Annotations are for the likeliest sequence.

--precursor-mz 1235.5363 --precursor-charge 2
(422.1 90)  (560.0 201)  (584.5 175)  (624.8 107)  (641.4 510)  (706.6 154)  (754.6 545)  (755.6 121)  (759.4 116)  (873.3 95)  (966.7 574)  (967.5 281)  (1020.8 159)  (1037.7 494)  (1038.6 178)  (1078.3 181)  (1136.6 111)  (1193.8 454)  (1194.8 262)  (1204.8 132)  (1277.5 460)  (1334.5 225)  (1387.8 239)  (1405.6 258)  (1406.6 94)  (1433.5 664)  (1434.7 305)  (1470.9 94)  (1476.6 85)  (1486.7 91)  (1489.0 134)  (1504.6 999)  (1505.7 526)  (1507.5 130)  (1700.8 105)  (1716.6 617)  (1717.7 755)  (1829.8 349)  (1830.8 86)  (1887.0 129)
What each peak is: 584.5 -> y(5), 641.4 -> y(6) +G, 754.6 -> y(7) +I, 966.7 -> y(9) +PD, 1037.7 -> y(10) +A, 1136.6 -> y(11) +V, 1193.8 -> y(12) +G, 1387.8 -> y(14) +GH, 1489.0 -> y(15) +T, 1020.8 -> y(19)++, 1078.3 -> y(20)++ +D, 1277.5 -> b(11), 1334.5 -> b(12) +G, 1433.5 -> b(13) +V, 1504.6 -> b(14) +A, 1716.6 -> b(16) +PD, 1829.8 -> b(17) +I, 560.0 -> y(11)-H2O++, 1470.9 -> y(15)-H2O, 1486.7 -> b(14)-H2O, 1405.6 -> a(13), 1476.6 -> a(14), 755.6 -> y(7) M+1, 967.5 -> y(9) M+1, 1038.6 -> y(10) M+1, 1194.8 -> y(12) M+1, 1434.7 -> b(13) M+1, 1505.7 -> b(14) M+1, 1717.7 -> b(16) M+1, 1830.8 -> b(17) M+1
Peptide: C[Pyro-carbamidomethyl]GDDEDC[Carbamidomethyl]FTGHGVAPDIGPIINK - 70%
Observed mass: 2469.058 Da

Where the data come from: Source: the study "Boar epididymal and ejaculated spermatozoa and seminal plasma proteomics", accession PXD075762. This one is from Sus scrofa domesticus. Conditions of this sample: strain: Pietrain; material: epididymal spermatozoa; health: mature fertile; fraction: gel band 18; extract: SDS extraction, SDS-PAGE in-gel tryptic digest. The digestion used trypsin. Fragmentation was carried out by CID, with LTQ Orbitrap Velos as the instrument. Fragment tolerance: 0.5 m/z.